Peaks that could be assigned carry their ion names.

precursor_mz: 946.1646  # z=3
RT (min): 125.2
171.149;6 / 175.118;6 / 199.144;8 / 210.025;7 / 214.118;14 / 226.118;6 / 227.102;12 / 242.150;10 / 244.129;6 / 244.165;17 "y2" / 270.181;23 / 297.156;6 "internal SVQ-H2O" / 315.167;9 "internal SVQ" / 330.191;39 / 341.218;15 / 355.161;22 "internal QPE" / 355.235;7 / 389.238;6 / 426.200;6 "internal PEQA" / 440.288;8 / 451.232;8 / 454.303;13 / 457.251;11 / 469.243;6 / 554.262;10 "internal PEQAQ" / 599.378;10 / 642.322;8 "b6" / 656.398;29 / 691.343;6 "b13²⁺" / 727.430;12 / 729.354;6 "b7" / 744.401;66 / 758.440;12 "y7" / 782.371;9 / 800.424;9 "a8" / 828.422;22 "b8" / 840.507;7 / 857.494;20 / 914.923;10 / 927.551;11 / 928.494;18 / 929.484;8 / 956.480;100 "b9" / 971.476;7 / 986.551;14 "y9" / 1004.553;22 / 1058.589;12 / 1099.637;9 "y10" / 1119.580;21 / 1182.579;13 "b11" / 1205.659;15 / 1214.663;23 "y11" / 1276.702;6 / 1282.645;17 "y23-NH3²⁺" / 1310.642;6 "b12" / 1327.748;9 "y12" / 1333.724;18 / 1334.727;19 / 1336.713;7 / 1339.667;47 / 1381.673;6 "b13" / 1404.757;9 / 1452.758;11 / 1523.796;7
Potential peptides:
1. AALRDDSVQPEQAQLDIEVTNVLSPK, probability 0.99
Calculated mass: 2835.4614 Da
Bond coverage: 13 of 25
Organism: Mycobacterium tuberculosis
Observed mass: 2835.472 Da

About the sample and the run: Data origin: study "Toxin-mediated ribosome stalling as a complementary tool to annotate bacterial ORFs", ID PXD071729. The sample comes from Mycobacterium tuberculosis H37Rv. Digestion: trypsin. The measurements were made on Orbitrap Eclipse.